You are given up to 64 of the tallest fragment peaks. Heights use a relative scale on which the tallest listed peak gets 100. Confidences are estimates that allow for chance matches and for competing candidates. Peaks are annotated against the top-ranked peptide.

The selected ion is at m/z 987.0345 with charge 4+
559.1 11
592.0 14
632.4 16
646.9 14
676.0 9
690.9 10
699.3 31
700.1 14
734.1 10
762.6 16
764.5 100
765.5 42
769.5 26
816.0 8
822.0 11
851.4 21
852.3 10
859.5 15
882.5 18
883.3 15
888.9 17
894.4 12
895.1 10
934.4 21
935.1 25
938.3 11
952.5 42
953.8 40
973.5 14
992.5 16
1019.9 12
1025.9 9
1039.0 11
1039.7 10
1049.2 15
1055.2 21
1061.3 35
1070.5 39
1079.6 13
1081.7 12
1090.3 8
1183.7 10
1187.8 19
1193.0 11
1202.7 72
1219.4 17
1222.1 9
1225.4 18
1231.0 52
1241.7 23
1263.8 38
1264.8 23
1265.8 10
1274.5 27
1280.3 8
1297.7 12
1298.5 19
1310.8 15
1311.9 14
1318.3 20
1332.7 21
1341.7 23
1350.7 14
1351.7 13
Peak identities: 764.5 -> y7, 851.4 -> y8 +S, 952.5 -> y9 +T, 1263.8 -> y12 +PTI, 1350.7 -> y13 +S, 1202.7 -> y23++, 1231.0 -> y24++ +G, 1318.3 -> y26++ +SS, 769.5 -> b5, 882.5 -> b6 +L, 953.8 -> b7 +A, 1081.7 -> b8 +Q, 1310.8 -> b10 +TQ, 1079.6 -> b19++, 1241.7 -> b22++ +PQV, 1341.7 -> b24++ +LS, 1070.5 -> b19-H2O++, 1332.7 -> y13-H2O or b24-H2O++, 765.5 -> y7 isotope, 852.3 -> y8 isotope, 1264.8 -> y12 isotope, 1311.9 -> b10 isotope, 1351.7 -> y13 isotope
Best candidate: (+229.16)-EVTPILAQTQSSGPQ(+0.98)TSTTPQVLSPTITSPPNALPR (toss-up, 40%); or (+229.16)-EVTPILAQTQSSGPQTSTTPQVLSPTITSPPNALPR picked at isotope +1 (long shot, 30%); or (+229.16)-EVTPILAQTQ(+0.98)SSGPQTSTTPQVLSPTITSPPNALPR (long shot, 5%); or (+229.16)-EVTPILAQTQSSGPQTSTTPQ(+0.98)VLSPTITSPPNALPR (long shot, 5%)
Precursor neutral mass: 3944.109 Da

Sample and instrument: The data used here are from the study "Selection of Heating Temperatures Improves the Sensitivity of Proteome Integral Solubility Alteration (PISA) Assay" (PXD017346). The sample material stems from Homo sapiens. Experimental condition: material: cell line lysate. Protease: trypsin. MS2 spectra: CID, acquired on Orbitrap Fusion. Expect fragment mass errors of up to 0.5 m/z.